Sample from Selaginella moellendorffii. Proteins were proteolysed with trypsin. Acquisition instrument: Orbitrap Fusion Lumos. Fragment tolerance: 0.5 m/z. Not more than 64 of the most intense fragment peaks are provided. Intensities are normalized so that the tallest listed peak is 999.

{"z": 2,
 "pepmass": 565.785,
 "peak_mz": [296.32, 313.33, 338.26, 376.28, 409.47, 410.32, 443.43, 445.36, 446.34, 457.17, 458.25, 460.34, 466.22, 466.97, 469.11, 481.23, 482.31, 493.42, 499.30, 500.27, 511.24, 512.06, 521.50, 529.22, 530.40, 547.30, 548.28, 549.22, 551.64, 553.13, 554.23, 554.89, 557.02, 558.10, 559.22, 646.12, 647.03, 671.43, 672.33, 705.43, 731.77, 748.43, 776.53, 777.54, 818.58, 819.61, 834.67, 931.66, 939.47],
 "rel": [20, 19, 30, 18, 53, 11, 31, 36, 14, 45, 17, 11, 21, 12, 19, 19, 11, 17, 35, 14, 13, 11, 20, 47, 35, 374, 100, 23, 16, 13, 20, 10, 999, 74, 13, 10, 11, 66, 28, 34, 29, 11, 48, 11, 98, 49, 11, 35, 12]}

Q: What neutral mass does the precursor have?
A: 1129.555 Da; that is (m/z − 1.00728) times 2.

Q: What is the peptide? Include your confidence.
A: QAIFDFAYR
Chance of being right: 95%

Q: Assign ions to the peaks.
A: 338.26 = y2; 409.47 = y3; 410.32 = y3 isotope; 443.43 = b4-NH3; 557.02 = prec-H2O++; 671.43 = y5; 672.33 = y5 isotope; 705.43 = b6-NH3; 776.53 = b7-NH3; 777.54 = b7-NH3 isotope; 818.58 = y6; 819.61 = y6 isotope; 931.66 = y7

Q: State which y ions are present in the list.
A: y2, y3, y5, y6 and y7.

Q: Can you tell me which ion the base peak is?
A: Ion: prec-H2O++. m/z: 557.02. Corresponds to the whole peptide after loss of water.